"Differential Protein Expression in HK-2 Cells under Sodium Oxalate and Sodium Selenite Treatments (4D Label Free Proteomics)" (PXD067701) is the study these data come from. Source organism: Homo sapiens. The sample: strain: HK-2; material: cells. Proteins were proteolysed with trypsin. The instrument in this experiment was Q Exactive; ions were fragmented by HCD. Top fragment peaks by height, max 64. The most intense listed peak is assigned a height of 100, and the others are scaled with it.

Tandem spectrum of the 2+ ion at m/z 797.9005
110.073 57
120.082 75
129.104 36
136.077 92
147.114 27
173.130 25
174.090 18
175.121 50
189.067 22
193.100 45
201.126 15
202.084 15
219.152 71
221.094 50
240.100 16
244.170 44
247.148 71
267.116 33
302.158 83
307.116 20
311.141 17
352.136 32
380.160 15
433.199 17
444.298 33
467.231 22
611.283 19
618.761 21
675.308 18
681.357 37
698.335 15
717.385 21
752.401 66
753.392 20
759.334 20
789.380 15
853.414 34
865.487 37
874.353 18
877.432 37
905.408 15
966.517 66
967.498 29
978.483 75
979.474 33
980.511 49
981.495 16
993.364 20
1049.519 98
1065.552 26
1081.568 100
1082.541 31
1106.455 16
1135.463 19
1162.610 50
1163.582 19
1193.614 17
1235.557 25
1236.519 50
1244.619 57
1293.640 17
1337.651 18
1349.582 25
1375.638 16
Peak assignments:
| m/z | ion |
|---|---|
| 175.121 | y1 |
| 444.298 | y4 |
| 877.432 | y8 |
| 978.483 | y9 |
| 1049.519 | y10 |
| 1162.610 | y11 |
| 1293.640 | y12 |
| 302.158 | b3 |
| 433.199 | b4 |
| 789.380 | parent-NH3++ |
First choice: MGLMLATC(+57.02)SADGIVR 99%
Modified residues: carbamidomethylation on C8; Formula: C65H115N19O21S3; Calculated mass: 1593.7677 Da; Error: +11.7 ppm; Explained intensity: 21%; Protein: Nucleoporin SEH1 (SEH1L, Q96EE3); Position in protein: 126-140; Observed mass: 1593.786 Da